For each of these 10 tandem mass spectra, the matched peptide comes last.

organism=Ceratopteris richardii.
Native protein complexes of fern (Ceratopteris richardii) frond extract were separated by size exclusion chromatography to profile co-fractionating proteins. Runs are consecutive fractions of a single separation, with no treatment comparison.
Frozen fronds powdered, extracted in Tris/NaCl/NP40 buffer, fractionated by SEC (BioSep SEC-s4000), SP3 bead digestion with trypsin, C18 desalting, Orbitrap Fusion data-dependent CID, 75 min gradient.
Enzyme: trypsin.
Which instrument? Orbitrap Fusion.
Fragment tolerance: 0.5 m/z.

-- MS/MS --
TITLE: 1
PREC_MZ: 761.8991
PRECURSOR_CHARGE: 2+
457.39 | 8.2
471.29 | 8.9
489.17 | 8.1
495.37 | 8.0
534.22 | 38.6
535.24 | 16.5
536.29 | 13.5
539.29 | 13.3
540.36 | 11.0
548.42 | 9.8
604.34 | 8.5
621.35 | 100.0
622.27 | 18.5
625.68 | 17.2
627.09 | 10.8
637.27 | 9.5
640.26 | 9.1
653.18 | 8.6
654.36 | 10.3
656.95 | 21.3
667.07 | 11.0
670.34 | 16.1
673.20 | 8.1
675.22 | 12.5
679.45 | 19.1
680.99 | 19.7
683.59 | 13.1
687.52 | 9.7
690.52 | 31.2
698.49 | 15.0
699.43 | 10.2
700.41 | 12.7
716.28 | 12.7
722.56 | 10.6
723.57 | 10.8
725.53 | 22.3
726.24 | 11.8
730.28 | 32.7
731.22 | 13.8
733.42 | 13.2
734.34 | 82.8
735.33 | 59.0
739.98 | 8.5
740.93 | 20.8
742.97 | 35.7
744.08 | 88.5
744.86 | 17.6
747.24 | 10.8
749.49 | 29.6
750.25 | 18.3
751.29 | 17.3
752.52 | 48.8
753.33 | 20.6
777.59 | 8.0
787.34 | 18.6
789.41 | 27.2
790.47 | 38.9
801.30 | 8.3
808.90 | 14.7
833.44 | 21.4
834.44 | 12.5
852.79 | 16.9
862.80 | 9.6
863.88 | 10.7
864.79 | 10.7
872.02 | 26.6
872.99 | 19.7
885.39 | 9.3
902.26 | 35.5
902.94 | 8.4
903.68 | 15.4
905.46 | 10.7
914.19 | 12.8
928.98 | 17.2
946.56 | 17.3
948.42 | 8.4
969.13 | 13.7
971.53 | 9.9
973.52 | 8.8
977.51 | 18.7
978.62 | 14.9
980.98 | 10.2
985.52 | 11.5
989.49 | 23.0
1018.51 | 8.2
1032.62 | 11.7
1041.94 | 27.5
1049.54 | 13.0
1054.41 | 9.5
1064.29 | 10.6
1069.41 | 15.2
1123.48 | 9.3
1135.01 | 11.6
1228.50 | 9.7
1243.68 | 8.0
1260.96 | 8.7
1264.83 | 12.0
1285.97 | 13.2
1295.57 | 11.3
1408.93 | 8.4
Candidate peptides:
1) YVDQALVISPDFR (prob. 99%)
Chemical formula: C70H107N17O21 | Monoisotopic mass: 1521.7827 Da | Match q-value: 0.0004 | Measured neutral mass: 1521.784 Da | Order not fixed by the main ion series: Y1-A5, P10-R13
Fragment matches: y5 = 621.35, y6 = 734.34, prec-H2O++ = 752.52, y4 = 534.22, b6 = 690.52, b7 = 789.41, b9 = 989.49, y7 = 833.44, y5 iso1 = 622.27, y8 = 946.56, y4 iso1 = 535.24, y7 iso1 = 834.44, b9-H2O = 971.53, b4-NH3 = 489.17, b9++ = 495.37

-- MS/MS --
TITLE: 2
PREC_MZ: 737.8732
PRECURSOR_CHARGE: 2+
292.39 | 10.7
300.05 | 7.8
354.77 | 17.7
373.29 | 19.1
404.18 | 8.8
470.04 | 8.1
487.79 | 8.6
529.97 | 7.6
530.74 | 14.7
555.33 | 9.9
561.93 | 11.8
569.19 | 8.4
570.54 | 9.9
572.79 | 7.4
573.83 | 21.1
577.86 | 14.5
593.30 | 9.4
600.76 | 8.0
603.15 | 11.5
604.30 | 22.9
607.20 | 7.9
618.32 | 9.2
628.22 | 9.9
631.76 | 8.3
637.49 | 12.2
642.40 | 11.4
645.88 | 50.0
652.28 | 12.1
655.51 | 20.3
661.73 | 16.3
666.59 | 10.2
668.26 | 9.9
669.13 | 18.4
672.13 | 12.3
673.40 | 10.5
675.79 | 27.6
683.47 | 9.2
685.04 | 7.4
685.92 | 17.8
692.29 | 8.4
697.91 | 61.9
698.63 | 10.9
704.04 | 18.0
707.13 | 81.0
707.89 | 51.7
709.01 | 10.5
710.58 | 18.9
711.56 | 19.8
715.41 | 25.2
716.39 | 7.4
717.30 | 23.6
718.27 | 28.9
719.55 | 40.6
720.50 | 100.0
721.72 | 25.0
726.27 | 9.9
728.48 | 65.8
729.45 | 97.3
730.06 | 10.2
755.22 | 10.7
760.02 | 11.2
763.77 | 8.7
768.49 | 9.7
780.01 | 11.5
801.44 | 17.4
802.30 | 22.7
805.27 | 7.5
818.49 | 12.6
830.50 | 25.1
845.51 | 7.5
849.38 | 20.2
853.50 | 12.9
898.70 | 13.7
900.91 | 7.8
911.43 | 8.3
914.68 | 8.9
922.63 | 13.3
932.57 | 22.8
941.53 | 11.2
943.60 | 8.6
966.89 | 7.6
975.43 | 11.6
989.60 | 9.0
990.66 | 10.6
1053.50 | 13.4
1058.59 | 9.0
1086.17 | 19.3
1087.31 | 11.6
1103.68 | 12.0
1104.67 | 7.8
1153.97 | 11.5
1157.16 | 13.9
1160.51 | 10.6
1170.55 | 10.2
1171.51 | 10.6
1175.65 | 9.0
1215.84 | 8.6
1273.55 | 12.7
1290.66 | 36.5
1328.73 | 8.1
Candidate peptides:
1) AIDGEGNTLAEVTGK (prob. 99%)
Chemical formula: C61H103N17O25 | Monoisotopic mass: 1473.7311 Da | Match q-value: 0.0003 | Measured neutral mass: 1473.732 Da | Order not fixed by the main ion series: A1-I2, G4-E5, A10-E11, T13-G14
Fragment matches: prec-H2O++ = 728.48, y13++ = 645.88, y13 = 1290.66, y7 = 717.30, y6 = 604.30, y9 = 932.57, b11-H2O = 1053.50, b9-H2O = 853.50, y8 = 818.49, b12 = 1170.55, y12 = 1175.65, y10 = 989.60, y4 = 404.18, b14 = 1328.73, b3 = 300.05

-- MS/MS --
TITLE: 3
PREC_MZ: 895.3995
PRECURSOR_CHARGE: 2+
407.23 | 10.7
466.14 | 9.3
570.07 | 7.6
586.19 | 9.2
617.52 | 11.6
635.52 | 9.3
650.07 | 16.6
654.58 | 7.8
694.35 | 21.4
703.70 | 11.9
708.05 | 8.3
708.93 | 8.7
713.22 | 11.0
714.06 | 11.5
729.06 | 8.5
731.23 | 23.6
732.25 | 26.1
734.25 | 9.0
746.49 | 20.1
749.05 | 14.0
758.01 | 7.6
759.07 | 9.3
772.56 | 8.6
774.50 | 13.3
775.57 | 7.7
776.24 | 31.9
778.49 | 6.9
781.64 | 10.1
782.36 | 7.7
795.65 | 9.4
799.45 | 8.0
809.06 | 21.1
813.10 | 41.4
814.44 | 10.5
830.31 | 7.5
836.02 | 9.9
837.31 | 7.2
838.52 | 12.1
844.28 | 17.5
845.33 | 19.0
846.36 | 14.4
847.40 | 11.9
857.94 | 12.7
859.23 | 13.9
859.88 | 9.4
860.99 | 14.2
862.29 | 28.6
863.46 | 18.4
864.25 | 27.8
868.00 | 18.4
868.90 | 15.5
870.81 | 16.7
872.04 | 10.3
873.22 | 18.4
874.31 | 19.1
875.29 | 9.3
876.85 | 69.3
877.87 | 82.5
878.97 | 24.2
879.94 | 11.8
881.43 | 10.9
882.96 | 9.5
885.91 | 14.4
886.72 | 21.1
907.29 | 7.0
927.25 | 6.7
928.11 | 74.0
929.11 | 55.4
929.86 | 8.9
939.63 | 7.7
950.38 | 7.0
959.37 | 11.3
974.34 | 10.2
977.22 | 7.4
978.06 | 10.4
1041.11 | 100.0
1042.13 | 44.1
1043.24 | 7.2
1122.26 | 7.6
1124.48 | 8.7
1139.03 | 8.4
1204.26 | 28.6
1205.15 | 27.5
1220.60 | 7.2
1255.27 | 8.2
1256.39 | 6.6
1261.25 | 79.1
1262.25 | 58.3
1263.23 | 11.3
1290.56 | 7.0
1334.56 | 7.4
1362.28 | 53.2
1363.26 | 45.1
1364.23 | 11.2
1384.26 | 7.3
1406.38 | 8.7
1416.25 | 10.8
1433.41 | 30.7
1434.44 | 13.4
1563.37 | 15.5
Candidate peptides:
1) LNEATGYIDYDQMEK (prob. 99%)
Chemical formula: C77H116N18O29S | Monoisotopic mass: 1788.7876 Da | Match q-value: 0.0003 | Measured neutral mass: 1788.784 Da | Order not fixed by the main ion series: L1-N2, Q12-K15
Fragment matches: y8 = 1041.11, y10 = 1261.25, y7 = 928.11, y10 iso1 = 1262.25, y7 iso1 = 929.11, y11 = 1362.28, y11 iso1 = 1363.26, y8 iso1 = 1042.13, y6 = 813.10, y12 = 1433.41, b8 = 862.29, y9 = 1204.26, y9 iso1 = 1205.15, b8 iso1 = 863.46, b8-H2O = 844.28, y5 = 650.07, b7 = 749.05, y12 iso1 = 1434.44, y13++ = 781.64, b6 = 586.19, b11 = 1255.27, b10-H2O = 1122.26, b9 = 977.22, b11 iso1 = 1256.39

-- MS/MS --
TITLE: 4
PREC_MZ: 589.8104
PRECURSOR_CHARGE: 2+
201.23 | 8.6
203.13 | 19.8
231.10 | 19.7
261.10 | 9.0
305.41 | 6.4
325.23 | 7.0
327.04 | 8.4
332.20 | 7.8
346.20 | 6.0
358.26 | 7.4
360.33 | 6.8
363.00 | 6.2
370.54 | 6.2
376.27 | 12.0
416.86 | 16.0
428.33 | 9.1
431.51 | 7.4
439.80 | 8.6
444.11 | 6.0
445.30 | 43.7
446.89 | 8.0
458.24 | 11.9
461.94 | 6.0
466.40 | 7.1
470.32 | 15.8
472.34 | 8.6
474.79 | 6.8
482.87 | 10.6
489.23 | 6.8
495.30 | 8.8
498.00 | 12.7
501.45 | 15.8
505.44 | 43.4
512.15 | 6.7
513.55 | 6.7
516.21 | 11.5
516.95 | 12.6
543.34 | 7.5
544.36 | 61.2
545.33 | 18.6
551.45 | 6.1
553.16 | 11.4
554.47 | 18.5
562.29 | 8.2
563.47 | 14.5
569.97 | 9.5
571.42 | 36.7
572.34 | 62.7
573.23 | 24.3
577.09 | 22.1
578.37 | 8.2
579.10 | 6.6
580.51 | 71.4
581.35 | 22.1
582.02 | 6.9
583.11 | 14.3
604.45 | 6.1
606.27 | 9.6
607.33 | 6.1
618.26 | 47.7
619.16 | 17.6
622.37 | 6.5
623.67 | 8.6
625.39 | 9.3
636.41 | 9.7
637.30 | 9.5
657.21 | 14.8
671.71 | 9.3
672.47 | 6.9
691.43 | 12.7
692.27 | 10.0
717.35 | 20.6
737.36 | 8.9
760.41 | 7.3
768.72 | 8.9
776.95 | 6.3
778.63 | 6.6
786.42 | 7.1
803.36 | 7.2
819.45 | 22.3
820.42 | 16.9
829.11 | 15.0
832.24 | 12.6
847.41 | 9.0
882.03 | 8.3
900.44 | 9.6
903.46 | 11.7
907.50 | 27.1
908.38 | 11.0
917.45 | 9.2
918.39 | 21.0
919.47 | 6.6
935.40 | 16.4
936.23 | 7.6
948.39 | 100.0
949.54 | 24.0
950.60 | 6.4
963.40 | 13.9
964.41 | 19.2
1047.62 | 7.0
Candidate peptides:
1) MVEFVDTIPK (prob. 99%)
Chemical formula: C54H87N11O16S | Monoisotopic mass: 1177.6053 Da | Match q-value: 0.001 | Measured neutral mass: 1177.606 Da | Order not fixed by the main ion series: F4-V5, T7-I8, P9-K10
Fragment matches: y8 = 948.39, prec-H2O++ = 580.51, y8 iso1 = 949.54, y7 = 819.45, a2 = 203.13, b2 = 231.10, b8 = 935.40, y4 = 458.24, b5 = 606.27, b8-H2O = 917.45, a3 = 332.20, b8 iso1 = 936.23, y9 = 1047.62, y8++ = 474.79, b4-H2O = 489.23

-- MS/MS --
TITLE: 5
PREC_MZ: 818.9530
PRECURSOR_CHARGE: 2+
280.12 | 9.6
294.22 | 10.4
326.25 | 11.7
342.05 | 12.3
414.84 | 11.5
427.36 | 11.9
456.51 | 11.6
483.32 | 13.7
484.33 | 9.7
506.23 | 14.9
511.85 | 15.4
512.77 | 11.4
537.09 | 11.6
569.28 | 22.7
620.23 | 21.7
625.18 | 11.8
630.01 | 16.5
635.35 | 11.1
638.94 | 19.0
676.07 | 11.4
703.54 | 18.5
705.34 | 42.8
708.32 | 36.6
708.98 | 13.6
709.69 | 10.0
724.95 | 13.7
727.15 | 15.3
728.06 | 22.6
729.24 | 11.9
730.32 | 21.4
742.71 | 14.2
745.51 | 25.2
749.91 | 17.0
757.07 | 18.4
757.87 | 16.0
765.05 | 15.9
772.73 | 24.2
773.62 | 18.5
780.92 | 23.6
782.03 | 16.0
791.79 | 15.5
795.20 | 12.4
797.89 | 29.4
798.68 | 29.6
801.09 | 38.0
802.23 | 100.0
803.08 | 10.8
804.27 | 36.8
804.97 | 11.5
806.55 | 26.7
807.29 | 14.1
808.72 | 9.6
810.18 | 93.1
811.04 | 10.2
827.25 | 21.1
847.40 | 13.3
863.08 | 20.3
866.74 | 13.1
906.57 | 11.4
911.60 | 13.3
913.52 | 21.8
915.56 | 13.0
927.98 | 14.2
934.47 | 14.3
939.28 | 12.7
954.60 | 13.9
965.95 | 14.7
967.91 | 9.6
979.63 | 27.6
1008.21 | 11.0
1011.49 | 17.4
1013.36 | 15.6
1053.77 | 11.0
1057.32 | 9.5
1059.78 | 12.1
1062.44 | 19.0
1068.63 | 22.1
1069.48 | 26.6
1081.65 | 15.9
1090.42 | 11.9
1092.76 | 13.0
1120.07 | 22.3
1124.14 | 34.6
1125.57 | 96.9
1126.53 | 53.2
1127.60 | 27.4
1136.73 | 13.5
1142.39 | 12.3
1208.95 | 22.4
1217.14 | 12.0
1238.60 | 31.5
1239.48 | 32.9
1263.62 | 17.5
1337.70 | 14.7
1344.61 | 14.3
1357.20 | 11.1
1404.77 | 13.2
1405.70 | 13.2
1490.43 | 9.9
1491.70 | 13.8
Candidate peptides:
1) GEIVIGGPSVTLGYFK (prob. 98%)
Chemical formula: C77H121N17O22 | Monoisotopic mass: 1635.8872 Da | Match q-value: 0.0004 | Measured neutral mass: 1635.891 Da | Order not fixed by the main ion series: G1-I3, P8-S9, V10-Y14, F15-K16
Fragment matches: y11 = 1125.57, prec-H2O++ = 810.18, y11 iso1 = 1126.53, b8-H2O = 705.34, y12 = 1238.60, b6 = 569.28, y10 = 1068.63, y7 = 827.25, y9 = 1011.49, y9++ = 506.23, y13 = 1337.70, y2 = 294.22

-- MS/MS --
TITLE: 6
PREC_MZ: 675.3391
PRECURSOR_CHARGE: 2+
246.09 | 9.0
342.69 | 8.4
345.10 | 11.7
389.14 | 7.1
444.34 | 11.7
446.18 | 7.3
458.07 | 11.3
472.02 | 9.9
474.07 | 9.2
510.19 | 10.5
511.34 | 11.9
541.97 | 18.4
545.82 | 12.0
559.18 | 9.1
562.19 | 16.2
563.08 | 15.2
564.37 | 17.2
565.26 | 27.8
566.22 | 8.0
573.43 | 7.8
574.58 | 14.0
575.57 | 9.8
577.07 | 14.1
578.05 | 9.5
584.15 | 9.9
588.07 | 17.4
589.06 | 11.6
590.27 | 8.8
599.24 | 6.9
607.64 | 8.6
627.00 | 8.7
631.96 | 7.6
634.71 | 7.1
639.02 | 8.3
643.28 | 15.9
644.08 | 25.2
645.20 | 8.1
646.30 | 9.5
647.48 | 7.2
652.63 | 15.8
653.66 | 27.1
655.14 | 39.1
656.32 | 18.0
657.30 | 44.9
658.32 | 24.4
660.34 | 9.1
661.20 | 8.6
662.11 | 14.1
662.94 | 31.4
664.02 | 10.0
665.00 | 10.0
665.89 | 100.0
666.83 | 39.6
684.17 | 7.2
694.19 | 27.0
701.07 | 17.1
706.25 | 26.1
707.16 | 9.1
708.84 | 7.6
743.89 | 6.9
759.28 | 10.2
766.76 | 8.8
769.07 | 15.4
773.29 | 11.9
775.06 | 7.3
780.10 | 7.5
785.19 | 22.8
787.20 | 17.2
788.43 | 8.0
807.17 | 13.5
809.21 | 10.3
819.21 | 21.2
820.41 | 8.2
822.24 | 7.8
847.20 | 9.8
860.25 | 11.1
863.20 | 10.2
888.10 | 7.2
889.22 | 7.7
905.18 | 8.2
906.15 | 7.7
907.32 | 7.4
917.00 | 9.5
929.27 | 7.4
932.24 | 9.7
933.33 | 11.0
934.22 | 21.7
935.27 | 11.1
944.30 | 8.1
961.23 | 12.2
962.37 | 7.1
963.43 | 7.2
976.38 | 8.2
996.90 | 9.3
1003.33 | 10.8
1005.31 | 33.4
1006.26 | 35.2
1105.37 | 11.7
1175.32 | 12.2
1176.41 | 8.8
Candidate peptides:
1) MNVADIESTLTR (prob. 99%)
Chemical formula: C55H96N16O21S | Monoisotopic mass: 1348.6657 Da | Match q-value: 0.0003 | Measured neutral mass: 1348.664 Da | Order not fixed by the main ion series: M1-N2, L10-T11
Fragment matches: prec-H2O++ = 665.89, y9 = 1005.31, y6 = 706.25, b6 = 644.08, y8 = 934.22, y7 = 819.21, y5 = 577.07, b11 = 1175.32, b9 = 961.23, b7 = 773.29, b3 = 345.10, b8 = 860.25, y8 iso1 = 935.27, y6 iso1 = 707.16, b2 = 246.09, b11 iso1 = 1176.41, b6-NH3 = 627.00, y7 iso1 = 820.41, b6 iso1 = 645.20, b9-NH3 = 944.30, b9 iso1 = 962.37, y3 = 389.14

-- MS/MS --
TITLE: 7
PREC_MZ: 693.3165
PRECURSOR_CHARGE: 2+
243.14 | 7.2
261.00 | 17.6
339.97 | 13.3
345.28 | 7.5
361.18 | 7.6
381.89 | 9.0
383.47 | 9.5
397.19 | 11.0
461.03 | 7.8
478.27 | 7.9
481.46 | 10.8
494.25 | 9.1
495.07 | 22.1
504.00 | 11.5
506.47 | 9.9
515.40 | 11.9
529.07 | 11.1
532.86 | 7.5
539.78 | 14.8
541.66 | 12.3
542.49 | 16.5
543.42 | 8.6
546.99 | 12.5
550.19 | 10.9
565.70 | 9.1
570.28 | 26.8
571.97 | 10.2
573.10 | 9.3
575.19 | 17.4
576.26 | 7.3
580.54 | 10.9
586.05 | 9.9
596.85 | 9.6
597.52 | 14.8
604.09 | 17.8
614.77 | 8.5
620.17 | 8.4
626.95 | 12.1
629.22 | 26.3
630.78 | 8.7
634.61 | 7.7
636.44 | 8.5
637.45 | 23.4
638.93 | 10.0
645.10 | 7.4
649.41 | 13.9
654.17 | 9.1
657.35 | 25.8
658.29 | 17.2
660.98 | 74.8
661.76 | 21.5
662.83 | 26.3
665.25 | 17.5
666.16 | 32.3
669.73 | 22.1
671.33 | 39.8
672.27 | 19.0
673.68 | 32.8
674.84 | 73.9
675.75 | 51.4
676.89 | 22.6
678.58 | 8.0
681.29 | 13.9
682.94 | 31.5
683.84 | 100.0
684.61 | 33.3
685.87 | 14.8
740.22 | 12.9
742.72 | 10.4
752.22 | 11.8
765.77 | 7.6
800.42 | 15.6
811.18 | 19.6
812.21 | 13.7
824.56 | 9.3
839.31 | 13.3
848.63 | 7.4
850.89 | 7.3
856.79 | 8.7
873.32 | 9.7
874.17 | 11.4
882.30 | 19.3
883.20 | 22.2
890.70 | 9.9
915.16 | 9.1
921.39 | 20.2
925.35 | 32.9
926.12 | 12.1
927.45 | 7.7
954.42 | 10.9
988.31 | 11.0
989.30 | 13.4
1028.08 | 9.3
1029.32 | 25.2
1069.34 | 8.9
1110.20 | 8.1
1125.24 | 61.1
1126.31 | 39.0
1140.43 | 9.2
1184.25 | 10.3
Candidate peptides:
1) LM[+15.9949]GGEAADIDYSK (prob. 90%)
Chemical formula: C58H92N14O23S | Monoisotopic mass: 1384.6180 Da | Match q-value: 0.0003 | Measured neutral mass: 1384.618 Da | Order not fixed by the main ion series: L1-M2, D8-D10, Y11-K13
Fragment matches: prec-H2O++ = 683.84, y11 = 1125.24, y11 iso1 = 1126.31, y8 = 882.30, b2 = 261.00, b6 = 575.19, b10 = 989.30, y6 = 740.22, y3 = 397.19, y9++ = 506.47, y4-H2O = 494.25, b6 iso1 = 576.26, b2-H2O = 243.14

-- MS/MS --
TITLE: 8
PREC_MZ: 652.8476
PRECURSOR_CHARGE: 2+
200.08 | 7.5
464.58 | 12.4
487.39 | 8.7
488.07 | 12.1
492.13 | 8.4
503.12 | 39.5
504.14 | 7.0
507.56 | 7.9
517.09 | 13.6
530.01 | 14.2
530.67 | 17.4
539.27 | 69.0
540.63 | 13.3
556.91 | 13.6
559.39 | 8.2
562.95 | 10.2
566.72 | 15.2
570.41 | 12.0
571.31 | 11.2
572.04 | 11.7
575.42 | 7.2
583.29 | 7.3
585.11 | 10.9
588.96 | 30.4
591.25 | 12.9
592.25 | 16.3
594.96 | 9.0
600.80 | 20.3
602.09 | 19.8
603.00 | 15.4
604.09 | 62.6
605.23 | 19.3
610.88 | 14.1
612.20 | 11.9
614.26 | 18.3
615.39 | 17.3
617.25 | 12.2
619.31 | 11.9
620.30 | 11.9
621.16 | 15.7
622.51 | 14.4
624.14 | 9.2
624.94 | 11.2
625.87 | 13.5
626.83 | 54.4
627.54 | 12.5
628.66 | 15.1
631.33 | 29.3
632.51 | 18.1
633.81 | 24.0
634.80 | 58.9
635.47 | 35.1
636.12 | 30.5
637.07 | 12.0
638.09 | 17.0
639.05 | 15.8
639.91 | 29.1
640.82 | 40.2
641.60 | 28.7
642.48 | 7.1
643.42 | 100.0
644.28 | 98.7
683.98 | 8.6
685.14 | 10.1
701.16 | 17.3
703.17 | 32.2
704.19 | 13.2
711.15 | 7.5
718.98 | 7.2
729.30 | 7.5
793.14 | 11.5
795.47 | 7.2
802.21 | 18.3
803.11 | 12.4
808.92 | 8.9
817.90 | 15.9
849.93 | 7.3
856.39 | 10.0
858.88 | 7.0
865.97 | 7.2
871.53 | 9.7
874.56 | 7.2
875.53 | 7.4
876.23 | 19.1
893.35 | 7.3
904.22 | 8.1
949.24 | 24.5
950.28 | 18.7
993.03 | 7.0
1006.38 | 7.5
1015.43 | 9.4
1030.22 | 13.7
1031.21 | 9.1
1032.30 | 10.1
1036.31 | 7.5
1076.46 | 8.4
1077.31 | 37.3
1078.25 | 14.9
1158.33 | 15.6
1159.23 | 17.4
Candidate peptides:
1) NIQM[+15.9949]VVTDIQK (prob. 99%)
Chemical formula: C55H97N15O19S | Monoisotopic mass: 1303.6806 Da | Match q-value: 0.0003 | Measured neutral mass: 1303.681 Da | Order not fixed by the main ion series: N1-I2, M4-V5, D8-Q10
Fragment matches: prec-H2O++ = 643.42, y9++ = 539.27, y5 = 604.09, y4 = 503.12, y9 = 1077.31, y6 = 703.17, y8 = 949.24, b5 = 602.09, y5 iso1 = 605.23, y8 iso1 = 950.28, b7 or y7 = 802.21, b6 = 701.16, b10 = 1158.33, y9 iso1 = 1078.25, y6 iso1 = 704.19, b5-NH3 = 585.11, y6-H2O = 685.14, a2 = 200.08, y4 iso1 = 504.14

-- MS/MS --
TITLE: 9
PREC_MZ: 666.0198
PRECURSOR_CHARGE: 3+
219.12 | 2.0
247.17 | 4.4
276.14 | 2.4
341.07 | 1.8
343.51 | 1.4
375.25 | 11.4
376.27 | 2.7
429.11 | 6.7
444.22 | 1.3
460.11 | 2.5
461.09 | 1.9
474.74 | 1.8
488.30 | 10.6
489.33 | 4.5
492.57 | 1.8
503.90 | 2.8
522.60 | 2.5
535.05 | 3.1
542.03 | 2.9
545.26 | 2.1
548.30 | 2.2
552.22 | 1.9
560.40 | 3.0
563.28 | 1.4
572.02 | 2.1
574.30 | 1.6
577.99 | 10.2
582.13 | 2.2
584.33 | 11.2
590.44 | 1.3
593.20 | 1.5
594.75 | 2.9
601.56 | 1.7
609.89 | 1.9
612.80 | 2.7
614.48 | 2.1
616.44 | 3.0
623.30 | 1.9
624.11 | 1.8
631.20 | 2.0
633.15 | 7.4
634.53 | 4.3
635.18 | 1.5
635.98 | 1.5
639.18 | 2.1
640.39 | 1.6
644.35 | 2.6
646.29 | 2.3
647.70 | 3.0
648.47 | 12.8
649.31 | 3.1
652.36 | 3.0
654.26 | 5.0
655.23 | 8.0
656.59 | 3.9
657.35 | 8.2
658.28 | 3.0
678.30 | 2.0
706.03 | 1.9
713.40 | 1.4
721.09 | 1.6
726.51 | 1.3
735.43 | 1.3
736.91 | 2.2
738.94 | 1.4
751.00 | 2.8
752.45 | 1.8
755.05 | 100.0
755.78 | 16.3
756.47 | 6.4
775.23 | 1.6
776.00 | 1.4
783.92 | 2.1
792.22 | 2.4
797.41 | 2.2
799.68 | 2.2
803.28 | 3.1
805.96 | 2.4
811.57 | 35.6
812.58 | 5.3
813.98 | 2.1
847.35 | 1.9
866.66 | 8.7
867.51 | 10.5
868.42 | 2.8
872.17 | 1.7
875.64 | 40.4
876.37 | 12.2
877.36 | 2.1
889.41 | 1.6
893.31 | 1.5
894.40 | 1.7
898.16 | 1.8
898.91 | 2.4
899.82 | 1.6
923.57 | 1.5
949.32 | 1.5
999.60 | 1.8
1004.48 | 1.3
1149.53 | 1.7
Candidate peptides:
1) VFQIPYVPGEDEAYIKK (prob. 99%)
Chemical formula: C95H142N20O27 | Monoisotopic mass: 1995.0353 Da | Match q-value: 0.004 | Measured neutral mass: 1995.038 Da | Order not fixed by the main ion series: V1-F2, P5-K17
Fragment matches: y13++ = 755.05, y15++ = 875.64, y14++ = 811.57, b3 = 375.25, y15+++ = 584.33, b4 = 488.30, y7 or y15-H2O++ = 866.66, b4 iso1 = 489.33, b2 = 247.17

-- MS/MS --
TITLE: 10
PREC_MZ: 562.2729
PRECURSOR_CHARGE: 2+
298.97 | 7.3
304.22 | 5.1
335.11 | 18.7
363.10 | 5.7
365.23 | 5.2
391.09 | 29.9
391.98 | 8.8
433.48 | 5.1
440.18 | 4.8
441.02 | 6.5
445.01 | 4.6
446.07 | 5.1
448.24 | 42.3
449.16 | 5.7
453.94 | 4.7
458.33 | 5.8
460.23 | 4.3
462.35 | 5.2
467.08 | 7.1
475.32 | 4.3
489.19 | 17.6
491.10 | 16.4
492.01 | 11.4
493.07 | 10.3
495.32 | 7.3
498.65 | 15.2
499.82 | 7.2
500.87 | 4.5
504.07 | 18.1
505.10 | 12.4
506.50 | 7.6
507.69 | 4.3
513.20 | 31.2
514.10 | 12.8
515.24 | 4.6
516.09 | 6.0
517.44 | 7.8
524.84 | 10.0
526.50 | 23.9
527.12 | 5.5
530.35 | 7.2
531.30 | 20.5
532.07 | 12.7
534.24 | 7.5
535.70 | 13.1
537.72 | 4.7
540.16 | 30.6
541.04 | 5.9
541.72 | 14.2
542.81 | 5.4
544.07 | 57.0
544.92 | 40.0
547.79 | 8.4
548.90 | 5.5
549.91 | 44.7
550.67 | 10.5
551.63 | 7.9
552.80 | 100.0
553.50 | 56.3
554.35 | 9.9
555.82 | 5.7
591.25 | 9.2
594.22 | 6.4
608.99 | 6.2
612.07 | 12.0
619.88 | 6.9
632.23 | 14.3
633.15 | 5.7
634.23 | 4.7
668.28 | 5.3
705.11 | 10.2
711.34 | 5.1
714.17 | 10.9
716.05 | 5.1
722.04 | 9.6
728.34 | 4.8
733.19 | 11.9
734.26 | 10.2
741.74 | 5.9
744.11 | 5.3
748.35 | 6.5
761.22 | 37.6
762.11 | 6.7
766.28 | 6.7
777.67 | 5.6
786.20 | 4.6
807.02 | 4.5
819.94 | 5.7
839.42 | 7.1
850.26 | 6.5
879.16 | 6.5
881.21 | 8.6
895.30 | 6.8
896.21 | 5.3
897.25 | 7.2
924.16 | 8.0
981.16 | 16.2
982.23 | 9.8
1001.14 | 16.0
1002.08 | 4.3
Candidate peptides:
1) AAGYEQISER (prob. 99%)
Chemical formula: C47H74N14O18 | Monoisotopic mass: 1122.5306 Da | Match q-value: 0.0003 | Measured neutral mass: 1122.531 Da | Order not fixed by the main ion series: G3-Y4, S8-R10
Fragment matches: prec-H2O++ = 552.80, y6 = 761.22, y3 = 391.09, a4 = 335.11, y4 = 504.07, y8++ = 491.10, y5 = 632.23, b7 = 733.19, y3 iso1 = 391.98, y6 iso1 = 762.11, y5 iso1 = 633.15, b4 = 363.10